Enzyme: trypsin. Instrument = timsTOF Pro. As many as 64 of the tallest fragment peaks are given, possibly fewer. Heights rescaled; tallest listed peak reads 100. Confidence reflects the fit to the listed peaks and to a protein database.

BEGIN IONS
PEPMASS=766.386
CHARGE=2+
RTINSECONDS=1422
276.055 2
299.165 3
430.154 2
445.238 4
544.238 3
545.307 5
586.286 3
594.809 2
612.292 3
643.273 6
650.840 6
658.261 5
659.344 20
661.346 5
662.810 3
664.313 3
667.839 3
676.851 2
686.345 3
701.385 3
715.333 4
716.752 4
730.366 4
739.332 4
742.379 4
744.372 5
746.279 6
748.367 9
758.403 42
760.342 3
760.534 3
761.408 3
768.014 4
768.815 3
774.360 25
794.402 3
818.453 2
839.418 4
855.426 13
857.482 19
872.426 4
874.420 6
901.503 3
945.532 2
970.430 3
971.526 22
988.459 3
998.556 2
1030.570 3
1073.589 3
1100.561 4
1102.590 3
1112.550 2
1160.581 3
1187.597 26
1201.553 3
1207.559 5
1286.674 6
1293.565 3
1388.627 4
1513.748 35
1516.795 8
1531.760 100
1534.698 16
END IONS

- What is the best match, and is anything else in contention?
  SGSISENVVDVNGVR (firm, 99%)

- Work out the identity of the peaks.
  y6+ 659.344
y7+ 758.403
y8+ 857.482
y9+ 971.526
y10+ 1100.561
y11+ 1187.597
y12++ 650.840
b8+ 774.360
b10+ 988.459
b12+ 1201.553
b7-NH3+ 658.261
b9-H2O+ 855.426
b10-H2O+ 970.430
p+ 1531.760